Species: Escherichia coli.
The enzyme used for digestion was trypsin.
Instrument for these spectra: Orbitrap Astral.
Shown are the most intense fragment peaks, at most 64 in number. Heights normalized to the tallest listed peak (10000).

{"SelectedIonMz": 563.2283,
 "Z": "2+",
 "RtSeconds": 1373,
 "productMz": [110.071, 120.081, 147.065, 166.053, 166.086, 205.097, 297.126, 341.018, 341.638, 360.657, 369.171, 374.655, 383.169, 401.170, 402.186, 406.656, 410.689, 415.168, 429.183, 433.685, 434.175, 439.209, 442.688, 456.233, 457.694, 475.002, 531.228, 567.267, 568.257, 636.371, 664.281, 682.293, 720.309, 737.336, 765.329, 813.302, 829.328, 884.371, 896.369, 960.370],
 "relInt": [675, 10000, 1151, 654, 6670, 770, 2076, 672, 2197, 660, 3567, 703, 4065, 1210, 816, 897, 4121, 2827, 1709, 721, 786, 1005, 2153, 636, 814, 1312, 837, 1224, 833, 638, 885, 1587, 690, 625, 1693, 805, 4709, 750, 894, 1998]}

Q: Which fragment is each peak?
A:
166.086,y1
297.126,y2
205.097,b2
439.209,b4
567.267,b5
682.293,b6
829.328,b7
415.168,b7^2
960.370,b8
664.281,b6-H2O
765.329,b7-CH4SO
406.656,b7-NH3^2
896.369,b8-CH4SO
531.228,prec-CH4SO^2
110.071,imm. H
120.081,imm. F

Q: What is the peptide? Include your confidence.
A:
  FGPHQDM[Oxidation]MF, almost certain

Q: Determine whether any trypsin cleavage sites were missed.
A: The peptide contains none.